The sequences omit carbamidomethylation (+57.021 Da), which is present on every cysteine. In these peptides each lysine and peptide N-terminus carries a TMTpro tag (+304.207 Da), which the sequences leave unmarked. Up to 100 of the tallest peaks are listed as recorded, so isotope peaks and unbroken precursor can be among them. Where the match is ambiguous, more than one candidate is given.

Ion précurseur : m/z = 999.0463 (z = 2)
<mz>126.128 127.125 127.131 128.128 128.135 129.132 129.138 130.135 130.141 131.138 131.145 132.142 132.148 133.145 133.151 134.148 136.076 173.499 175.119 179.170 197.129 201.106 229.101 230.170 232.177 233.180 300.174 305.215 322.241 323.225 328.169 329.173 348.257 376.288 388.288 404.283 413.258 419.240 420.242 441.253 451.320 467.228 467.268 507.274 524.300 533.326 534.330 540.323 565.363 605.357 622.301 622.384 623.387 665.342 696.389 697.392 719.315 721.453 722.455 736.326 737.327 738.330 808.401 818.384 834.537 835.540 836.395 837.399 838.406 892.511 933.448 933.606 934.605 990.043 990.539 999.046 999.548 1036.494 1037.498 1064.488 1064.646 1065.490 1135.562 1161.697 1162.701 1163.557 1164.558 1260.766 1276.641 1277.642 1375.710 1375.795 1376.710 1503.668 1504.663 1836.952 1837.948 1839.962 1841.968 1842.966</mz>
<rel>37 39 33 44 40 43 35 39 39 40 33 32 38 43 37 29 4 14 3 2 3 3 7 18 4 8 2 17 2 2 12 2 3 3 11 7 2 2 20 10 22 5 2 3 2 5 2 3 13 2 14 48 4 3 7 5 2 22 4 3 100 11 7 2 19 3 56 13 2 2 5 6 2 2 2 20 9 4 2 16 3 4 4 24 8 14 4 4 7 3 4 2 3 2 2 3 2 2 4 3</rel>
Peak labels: 126.128 [tag reporter] | 127.125 [tag reporter] | 127.131 [tag reporter] | 128.128 [tag reporter] | 128.135 [tag reporter] | 129.132 [tag reporter] | 129.138 [tag reporter] | 130.135 [tag reporter] | 130.141 [tag reporter] | 131.138 [tag reporter] | 131.145 [tag reporter] | 132.142 [tag reporter] | 132.148 [tag reporter] | 133.145 [tag reporter] | 133.151 [tag reporter] | 134.148 [tag reporter] | 197.129 [int. VP] | 201.106 [int. PM-CO] | 229.101 [int. PM] | 305.215 [cleaved tag] | 328.169 [int. VPM] | 329.173 [int. VPM iso1] | 420.242 [b1] | 441.253 [int. PMVL] | 451.320 [y1] | 507.274 [b2] | 540.323 [int. PMVLV] | 565.363 [y2] | 605.357 [y3-NH3] | 622.301 [b3] | 622.384 [y3] | 623.387 [y3 iso1] | 719.315 [b4-H2O] | 721.453 [y4] | 722.455 [y4 iso1] | 737.327 [b4] | 738.330 [b4 iso1] | 808.401 [a5] | 818.384 [b5-H2O] | 834.537 [y5] | 835.540 [y5 iso1] | 836.395 [b5] | 837.399 [b5 iso1] | 838.406 [b5 iso2] | 933.448 [b6] | 933.606 [y6] | 934.605 [y6 iso1] | 990.043 [prec-H2O^2+] | 990.539 [prec-H2O^2+ iso1] | 999.046 [prec^2+] | 999.548 [prec^2+ iso1] | 1036.494 [a7] | 1037.498 [a7 iso1] | 1064.488 [b7] | 1064.646 [y7] | 1065.490 [b7 iso1] | 1135.562 [a8] | 1161.697 [y8] | 1162.701 [y8 iso1] | 1163.557 [b8] | 1164.558 [b8 iso1] | 1260.766 [y9] | 1276.641 [b9] | 1277.642 [b9 iso1] | 1375.710 [b10] | 1375.795 [y10] | 1376.710 [b10 iso1]
Possible peptides:
#1 DSDDVPMVLVGNK | near certain, 99%
Error: -0.8 ppm
Explained intensity: 90%
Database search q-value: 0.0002
Precursor neutral mass: 1996.078 Da
Order not shown by the fragments: none

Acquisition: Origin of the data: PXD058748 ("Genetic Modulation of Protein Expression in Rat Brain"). Organism: Rattus norvegicus. Recorded for this sample: material: whole brain. Digestion was done with trypsin. The fragmentation method was HCD, and the measurements were made on Orbitrap Fusion.